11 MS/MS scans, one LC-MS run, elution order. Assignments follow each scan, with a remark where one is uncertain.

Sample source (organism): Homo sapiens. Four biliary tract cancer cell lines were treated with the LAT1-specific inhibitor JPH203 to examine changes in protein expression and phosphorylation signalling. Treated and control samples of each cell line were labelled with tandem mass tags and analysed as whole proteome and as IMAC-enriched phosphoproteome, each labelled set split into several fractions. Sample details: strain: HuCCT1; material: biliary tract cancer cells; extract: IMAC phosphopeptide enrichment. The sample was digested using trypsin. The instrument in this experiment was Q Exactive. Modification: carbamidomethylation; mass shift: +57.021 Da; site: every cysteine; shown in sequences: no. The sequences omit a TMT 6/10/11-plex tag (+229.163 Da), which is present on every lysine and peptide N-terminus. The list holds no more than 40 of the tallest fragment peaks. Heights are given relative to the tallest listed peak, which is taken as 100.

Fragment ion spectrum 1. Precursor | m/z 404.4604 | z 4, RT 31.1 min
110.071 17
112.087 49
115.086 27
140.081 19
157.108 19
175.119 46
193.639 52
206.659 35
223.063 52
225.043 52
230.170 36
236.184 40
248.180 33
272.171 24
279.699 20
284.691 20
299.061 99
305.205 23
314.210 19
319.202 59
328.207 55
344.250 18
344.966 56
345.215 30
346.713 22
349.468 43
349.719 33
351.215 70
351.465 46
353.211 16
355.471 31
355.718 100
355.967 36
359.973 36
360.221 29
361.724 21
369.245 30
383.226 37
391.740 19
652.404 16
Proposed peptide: RLS[Phospho]S[Phospho]PRTRPR
How sure: fair, 65%
Other candidates: RLSS[Phospho]PRT[Phospho]RPR (speculative, 20%); RLS[Phospho]SPRT[Phospho]RPR (speculative, 5%)
Neutral mass: 1613.812 Da
Matched peaks (top candidate):
- imm R-NH3, 112.087
- y1-H2O, 157.108
- y1, 175.119
- b1^2+, 193.639
- intact tag, 230.170
- y2, 272.171
- b3-H3PO4^2+, 284.691
- y6-NH3^2+, 383.226
- y6^2+, 391.740

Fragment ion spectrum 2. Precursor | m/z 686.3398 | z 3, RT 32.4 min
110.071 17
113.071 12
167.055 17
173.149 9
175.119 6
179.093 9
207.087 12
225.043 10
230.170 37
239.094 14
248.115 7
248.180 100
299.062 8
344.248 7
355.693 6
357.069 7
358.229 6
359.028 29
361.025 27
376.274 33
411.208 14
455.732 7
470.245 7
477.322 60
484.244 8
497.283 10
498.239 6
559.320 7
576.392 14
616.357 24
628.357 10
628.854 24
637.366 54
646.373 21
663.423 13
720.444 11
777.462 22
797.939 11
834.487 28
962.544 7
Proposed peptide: ASSHS[Phospho]SQTQGGGSVTK
How sure: tentative, 45%
Other candidates: ASS[Phospho]HSSQTQGGGSVTK (speculative, 25%); AS[Phospho]SHSSQTQGGGSVTK (speculative, 15%); ASSHSS[Phospho]QTQGGGSVTK (speculative, 10%)
Neutral mass: 2055.998 Da
Matched peaks (top candidate):
- imm H, 110.071
- intact tag, 230.170
- y1, 376.274
- y2, 477.322
- y3, 576.392
- y4, 663.423
- y5, 720.444
- y6, 777.462
- y7, 834.487
- y8, 962.544

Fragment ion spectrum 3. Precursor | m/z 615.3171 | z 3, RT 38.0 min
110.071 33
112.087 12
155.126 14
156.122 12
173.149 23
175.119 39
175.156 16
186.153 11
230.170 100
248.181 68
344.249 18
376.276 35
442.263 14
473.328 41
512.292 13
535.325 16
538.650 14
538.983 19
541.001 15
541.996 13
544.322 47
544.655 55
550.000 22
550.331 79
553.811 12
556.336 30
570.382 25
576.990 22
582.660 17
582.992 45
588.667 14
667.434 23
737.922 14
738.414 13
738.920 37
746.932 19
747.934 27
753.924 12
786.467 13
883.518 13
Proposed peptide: LVGAT[Phospho]ATSS[Phospho]PPPK
How sure: tentative, 40%
Other candidates: LVGATAT[Phospho]SS[Phospho]PPPK (speculative, 15%); LVGAT[Phospho]AT[Phospho]SSPPPK (speculative, 15%); LVGAT[Phospho]ATS[Phospho]SPPPK (speculative, 10%); something unlisted (speculative, 20%)
Neutral mass: 1842.929 Da
Matched peaks (top candidate):
- intact tag, 230.170
- y1, 376.276
- y2, 473.328
- b4, 570.382
- prec-H3PO4^3+, 582.660
- y4, 667.434

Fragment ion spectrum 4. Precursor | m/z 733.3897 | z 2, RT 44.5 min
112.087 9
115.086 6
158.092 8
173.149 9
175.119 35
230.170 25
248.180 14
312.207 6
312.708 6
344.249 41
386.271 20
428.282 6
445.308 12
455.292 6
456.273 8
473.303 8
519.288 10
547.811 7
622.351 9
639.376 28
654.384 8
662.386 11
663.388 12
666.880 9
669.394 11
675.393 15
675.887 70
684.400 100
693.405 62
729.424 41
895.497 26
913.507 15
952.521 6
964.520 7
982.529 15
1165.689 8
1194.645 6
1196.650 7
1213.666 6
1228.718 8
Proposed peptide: RSPS[Phospho]PLGTSVR
How sure: good, 90%
Other candidates: RS[Phospho]PSPLGTSVR (speculative, 10%)
Monoisotopic mass: 1464.7653 Da | Matched intensity: 50% | Bonds covered: 5 of 10 | Neutral mass: 1464.765 Da | Residues the ladder does not order: P3-S4, P5-L6, G7-V10
Matched peaks (top candidate):
- imm R-NH3, 112.087
- y1-NH3, 158.092
- y1, 175.119
- intact tag, 230.170
- b1, 386.271
- a2, 445.308
- b2-H2O, 455.292
- b2-NH3, 456.273
- b2, 473.303
- y5, 519.288
- b9-H3PO4^2+, 547.811
- b4-H3PO4, 639.376
- prec-H3PO4^2+, 684.400
- y7, 729.424
- y9-H3PO4, 895.497
- y10-H3PO4, 982.529

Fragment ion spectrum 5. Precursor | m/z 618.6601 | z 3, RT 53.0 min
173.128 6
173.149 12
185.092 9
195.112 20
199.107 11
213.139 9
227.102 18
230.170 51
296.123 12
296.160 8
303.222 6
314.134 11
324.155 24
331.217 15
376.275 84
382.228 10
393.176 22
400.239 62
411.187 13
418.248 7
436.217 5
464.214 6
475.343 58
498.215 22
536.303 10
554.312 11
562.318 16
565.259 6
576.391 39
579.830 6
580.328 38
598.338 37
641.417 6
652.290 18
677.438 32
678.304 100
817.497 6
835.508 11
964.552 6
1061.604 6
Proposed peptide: TS[Phospho]PTPPESATTVK
How sure: good, 90%
Other candidates: TSPT[Phospho]PPESATTVK (speculative, 5%)
Monoisotopic mass: 1852.9589 Da | Matched intensity: 78% | Bonds covered: 10 of 12 | Neutral mass: 1852.958 Da | Residues the ladder does not order: P3-T4, S8-A9
Matched peaks (top candidate):
- int. PP, 195.112
- int. PT, 199.107
- int. PE, 227.102
- intact tag, 230.170
- int. PES-H2O, 296.123
- int. PTP, 296.160
- a1, 303.222
- int. PES, 314.134
- int. PPE, 324.155
- b1, 331.217
- y1, 376.275
- b2-H3PO4, 400.239
- int. PPES, 411.187
- y2, 475.343
- b2, 498.215
- y3, 576.391
- y9^2+, 579.830
- b4-H3PO4, 598.338
- y4, 677.438
- b4-H2O, 678.304
- y6-H2O, 817.497
- y6, 835.508
- y7, 964.552
- y8, 1061.604

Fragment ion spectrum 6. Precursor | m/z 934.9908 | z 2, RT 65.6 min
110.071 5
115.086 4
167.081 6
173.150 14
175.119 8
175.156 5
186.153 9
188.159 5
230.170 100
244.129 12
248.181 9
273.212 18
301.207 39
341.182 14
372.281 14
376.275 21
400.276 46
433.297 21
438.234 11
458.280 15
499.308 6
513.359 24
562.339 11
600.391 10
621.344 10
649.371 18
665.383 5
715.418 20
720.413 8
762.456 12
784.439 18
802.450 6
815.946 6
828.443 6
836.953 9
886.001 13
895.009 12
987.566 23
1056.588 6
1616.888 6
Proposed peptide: AVLSDS[Phospho]PQLSEGK
How sure: firm, 99%
Monoisotopic mass: 1867.9698 Da | Matched intensity: 69% | Bonds covered: 11 of 12 | Neutral mass: 1867.967 Da | Residues the ladder does not order: P7-Q8
Matched peaks:
- intact tag, 230.170
- a1, 273.212
- b1, 301.207
- a2, 372.281
- y1, 376.275
- b2, 400.276
- y2, 433.297
- b3, 513.359
- y3, 562.339
- b4, 600.391
- y4, 649.371
- b5, 715.418
- y5, 762.456
- b6-H3PO4, 784.439
- prec-H3PO4^2+, 886.001
- y7, 987.566
- y8-H3PO4, 1056.588

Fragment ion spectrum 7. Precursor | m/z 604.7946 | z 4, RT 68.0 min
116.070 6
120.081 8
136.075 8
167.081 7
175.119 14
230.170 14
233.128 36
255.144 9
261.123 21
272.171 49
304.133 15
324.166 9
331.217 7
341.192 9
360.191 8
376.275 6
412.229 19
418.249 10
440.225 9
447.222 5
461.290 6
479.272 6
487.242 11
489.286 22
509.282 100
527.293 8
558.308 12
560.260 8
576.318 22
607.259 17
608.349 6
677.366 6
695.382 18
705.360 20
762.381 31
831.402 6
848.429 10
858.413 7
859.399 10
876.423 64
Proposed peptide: TSASEGNPYVSSTLSVPAS[Phospho]PR
How sure: firm, 99%
Monoisotopic mass: 2415.1522 Da | Matched intensity: 87% | Bonds covered: 10 of 20 | Neutral mass: 2415.149 Da | Residues the ladder does not order: P8-V16, P17-S19
Matched peaks:
- imm Y, 136.075
- y1, 175.119
- intact tag, 230.170
- int. PY-CO, 233.128
- y2-NH3, 255.144
- int. PY, 261.123
- y2, 272.171
- y5^2+, 304.133
- b1, 331.217
- y3-H3PO4, 341.192
- int. PYV, 360.191
- y4-H3PO4, 412.229
- b2, 418.249
- int. PYVS, 447.222
- a3, 461.290
- b3, 489.286
- y5-H3PO4, 509.282
- b4-H2O, 558.308
- b4, 576.318
- y5, 607.259
- y6-H3PO4, 608.349
- a5, 677.366
- y7-H3PO4, 695.382
- b5, 705.360
- b6, 762.381
- a7, 848.429
- b7-H2O, 858.413
- b7-NH3, 859.399
- b7, 876.423

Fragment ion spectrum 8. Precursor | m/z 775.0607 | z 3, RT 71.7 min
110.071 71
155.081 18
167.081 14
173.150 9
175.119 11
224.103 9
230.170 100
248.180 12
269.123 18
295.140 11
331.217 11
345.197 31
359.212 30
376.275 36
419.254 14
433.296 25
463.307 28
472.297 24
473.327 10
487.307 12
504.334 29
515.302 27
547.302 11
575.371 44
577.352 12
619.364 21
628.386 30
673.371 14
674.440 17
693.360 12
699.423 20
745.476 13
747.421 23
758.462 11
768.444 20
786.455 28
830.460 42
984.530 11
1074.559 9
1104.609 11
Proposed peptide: ELFQT[Phospho]PGHTEEAVAAGK
How sure: firm, 98%
Monoisotopic mass: 2322.1663 Da | Matched intensity: 60% | Bonds covered: 11 of 16 | Neutral mass: 2322.160 Da | Residues the ladder does not order: T5-H8, T9-E11
Matched peaks:
- imm H, 110.071
- int. PG, 155.081
- intact tag, 230.170
- a1, 331.217
- b1, 359.212
- y1, 376.275
- y2, 433.296
- b2, 472.297
- y3-NH3, 487.307
- y3, 504.334
- y4, 575.371
- b3, 619.364
- y5, 674.440
- y6, 745.476
- b4, 747.421
- b5-H3PO4, 830.460
- b7-H3PO4, 984.530
- y9, 1104.609

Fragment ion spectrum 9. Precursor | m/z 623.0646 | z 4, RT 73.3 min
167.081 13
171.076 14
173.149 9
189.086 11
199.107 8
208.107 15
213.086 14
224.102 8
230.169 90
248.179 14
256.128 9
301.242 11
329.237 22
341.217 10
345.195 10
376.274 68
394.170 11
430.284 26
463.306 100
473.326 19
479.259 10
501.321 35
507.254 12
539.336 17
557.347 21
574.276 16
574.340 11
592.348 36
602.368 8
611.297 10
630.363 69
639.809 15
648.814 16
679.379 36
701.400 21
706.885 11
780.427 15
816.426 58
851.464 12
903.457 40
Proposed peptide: VTAEADSSS[Phospho]PTGILATSESK
How sure: fair, 80%
Other candidates: VTAEADSSSPT[Phospho]GILATSESK (speculative, 10%); VTAEADSS[Phospho]SPTGILATSESK (speculative, 5%)
Neutral mass: 2488.229 Da
Matched peaks (top candidate):
- int. TS-H2O, 171.076
- int. TS, 189.086
- int. PT, 199.107
- intact tag, 230.169
- int. PTG, 256.128
- a1, 301.242
- b1, 329.237
- y1, 376.274
- b2, 430.284
- y2, 463.306
- a3, 473.326
- b3, 501.321
- y3-H2O, 574.340
- y3, 592.348
- a4, 602.368
- b4, 630.363
- y4, 679.379
- b5, 701.400
- y5, 780.427
- b6, 816.426
- y6, 851.464
- b7, 903.457

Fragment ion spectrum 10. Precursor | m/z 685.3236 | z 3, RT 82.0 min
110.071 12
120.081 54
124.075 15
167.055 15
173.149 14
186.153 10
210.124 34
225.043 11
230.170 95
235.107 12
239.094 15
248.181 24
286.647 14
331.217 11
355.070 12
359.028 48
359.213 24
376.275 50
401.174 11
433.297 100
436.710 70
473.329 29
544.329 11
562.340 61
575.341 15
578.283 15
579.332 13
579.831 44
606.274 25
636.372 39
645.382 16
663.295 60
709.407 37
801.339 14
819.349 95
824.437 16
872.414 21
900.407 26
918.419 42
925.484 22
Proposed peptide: ESCGSS[Phospho]VLTDFEGK
How sure: tentative, 50%
Other candidates: ESCGS[Phospho]SVLTDFEGK (tentative, 45%)
Neutral mass: 2052.949 Da
Matched peaks (top candidate):
- imm F, 120.081
- intact tag, 230.170
- a1, 331.217
- b1, 359.213
- y1, 376.275
- y2, 433.297
- y3-H2O, 544.329
- y3, 562.340
- a3, 578.283
- b3, 606.274
- b4, 663.295
- y4, 709.407
- b6-H3PO4, 819.349
- y5, 824.437
- b7-H3PO4, 918.419
- y6, 925.484

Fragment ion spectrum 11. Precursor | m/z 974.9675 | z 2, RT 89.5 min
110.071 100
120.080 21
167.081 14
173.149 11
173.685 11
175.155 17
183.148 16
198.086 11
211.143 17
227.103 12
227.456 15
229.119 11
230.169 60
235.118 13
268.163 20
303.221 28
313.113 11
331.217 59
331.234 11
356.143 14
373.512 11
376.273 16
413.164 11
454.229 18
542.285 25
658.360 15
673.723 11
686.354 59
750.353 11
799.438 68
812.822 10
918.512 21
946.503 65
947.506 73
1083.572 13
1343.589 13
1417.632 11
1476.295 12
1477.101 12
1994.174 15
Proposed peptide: TPEELFHPLGADS[Phospho]QV
How sure: good, 90%
Monoisotopic mass: 1947.9182 Da | Matched intensity: 76% | Bonds covered: 5 of 14 | Neutral mass: 1947.920 Da | Residues the ladder does not order: P2-E4, P8-V15
Matched peaks:
- imm H, 110.071
- imm F, 120.080
- int. PL-CO, 183.148
- int. PL, 211.143
- int. PE, 227.103
- y2-NH3, 229.119
- intact tag, 230.169
- int. HP, 235.118
- int. PLG, 268.163
- a1, 303.221
- b1, 331.217
- int. PEE, 356.143
- int. PLGAD, 454.229
- b7^2+, 542.285
- a4, 658.360
- b4, 686.354
- b5, 799.438
- a6, 918.512
- b6, 946.503
- b6 iso1, 947.506
- b7, 1083.572